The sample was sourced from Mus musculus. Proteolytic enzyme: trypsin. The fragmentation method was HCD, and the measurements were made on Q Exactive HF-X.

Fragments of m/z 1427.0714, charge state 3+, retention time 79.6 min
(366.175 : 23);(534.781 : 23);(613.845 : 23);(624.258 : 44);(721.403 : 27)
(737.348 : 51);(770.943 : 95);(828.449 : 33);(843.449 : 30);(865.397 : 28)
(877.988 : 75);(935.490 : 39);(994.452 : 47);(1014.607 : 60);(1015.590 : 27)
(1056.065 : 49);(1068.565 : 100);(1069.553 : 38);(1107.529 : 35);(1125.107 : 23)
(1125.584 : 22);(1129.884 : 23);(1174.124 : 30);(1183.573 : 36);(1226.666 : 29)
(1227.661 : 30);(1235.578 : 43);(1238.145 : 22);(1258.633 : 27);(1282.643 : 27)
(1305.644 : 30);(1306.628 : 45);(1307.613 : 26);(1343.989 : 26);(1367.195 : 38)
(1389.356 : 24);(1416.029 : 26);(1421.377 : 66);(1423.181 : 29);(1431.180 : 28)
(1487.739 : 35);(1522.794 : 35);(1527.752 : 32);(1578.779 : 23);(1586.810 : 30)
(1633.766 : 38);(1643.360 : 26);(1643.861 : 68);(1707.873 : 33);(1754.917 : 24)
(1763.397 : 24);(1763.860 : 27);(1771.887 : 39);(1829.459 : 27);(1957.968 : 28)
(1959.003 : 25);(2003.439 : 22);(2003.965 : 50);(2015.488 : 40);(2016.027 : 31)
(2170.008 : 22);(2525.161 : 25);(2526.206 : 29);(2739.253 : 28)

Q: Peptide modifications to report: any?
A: None to report.

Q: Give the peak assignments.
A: 1014.607 y9, 1226.666 y11 +PD, 613.845 y11^2, 721.403 y13^2 +SK, 770.943 y14^2 +V, 828.449 y15^2 +D, 877.988 y16^2 +V, 935.490 y17^2 +D, 1056.065 y19^2 +QI, 1174.124 y21^2 +HV, 1238.145 y22^2 +Q, 1522.794 y27^2, 1586.810 y28^2 +Q, 1643.360 y29^2 +L, 1707.873 y30^2 +E, 1771.887 y31^2 +Q, 1389.356 y36^3, 366.175 b3 +LHD, 624.258 b5 +EE, 737.348 b6 +I, 865.397 b7 +Q, 994.452 b8 +E, 1107.529 b9 +L, 1235.578 b10 +Q, 1306.628 b11 +A, 2525.161 b21, 2739.253 b23 +VD, 1763.397 y31-NH3^2, 1421.377 p-NH3^3, 1227.661 y11 iso1, 1643.861 y29^2 iso1

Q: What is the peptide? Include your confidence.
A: LHDEEIQELQAQIQEQHVQIDVDVSKPDLTAALRDVR, confident